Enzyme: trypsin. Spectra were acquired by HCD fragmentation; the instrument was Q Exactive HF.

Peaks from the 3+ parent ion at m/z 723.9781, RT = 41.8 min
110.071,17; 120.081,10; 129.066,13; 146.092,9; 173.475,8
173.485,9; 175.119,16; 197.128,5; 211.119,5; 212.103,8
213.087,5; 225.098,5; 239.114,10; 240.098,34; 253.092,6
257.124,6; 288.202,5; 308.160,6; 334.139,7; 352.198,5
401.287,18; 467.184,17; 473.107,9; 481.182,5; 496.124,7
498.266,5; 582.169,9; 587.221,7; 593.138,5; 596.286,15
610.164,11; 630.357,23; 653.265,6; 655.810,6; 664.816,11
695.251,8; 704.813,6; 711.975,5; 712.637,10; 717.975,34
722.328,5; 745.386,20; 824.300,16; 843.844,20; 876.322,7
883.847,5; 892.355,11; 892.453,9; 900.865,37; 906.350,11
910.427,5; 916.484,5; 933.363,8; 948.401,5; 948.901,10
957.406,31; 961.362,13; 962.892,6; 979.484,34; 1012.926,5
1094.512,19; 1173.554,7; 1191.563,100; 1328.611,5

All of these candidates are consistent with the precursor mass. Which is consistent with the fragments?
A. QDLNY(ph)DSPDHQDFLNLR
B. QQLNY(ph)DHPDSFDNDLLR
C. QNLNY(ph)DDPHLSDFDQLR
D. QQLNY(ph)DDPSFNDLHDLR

QQLNY(ph)DHPDSFDNDLLR, option B. Looking at matched b and y ions, we get 2 for A, 17 for B, 2 for C and 9 for D.

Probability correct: 99%
Fragment annotation:
- 110.071: imm(H)
- 120.081: imm(F)
- 175.119: y(1)
- 213.087: internal PD
- 225.098: internal DH-CO
- 239.114: b(2)-H2O
- 240.098: b(2)-NH3
- 253.092: internal DH
- 257.124: b(2)
- 288.202: y(2)
- 352.198: b(3)-H2O
- 401.287: y(3)
- 473.107: internal NY(ph)D
- 481.182: b(7)-H2O++
- 496.124: internal Y(ph)DH
- 587.221: b(9)-H2O++
- 596.286: y(10)++
- 610.164: internal NY(ph)DH
- 630.357: y(5)
- 655.810: y(11)-H2O++
- 664.816: y(11)++
- 717.975: parent-H2O+++
- 722.328: y(12)++
- 745.386: y(6)
- 824.300: b(6)-H2O
- 843.844: y(13)++
- 876.322: b(14)-H2O++
- 892.355: y(14)-NH3++
- 892.453: y(7)
- 900.865: y(14)++
- 933.363: b(15)-NH3++
- 948.401: y(15)-H2O++
- 948.901: y(15)-NH3++
- 957.406: y(15)++
- 961.362: b(7)-H2O
- 979.484: y(8)
- 1012.926: y(16)-NH3++
- 1094.512: y(9)
- 1173.554: y(10)-H2O
- 1191.563: y(10)
- 1328.611: y(11)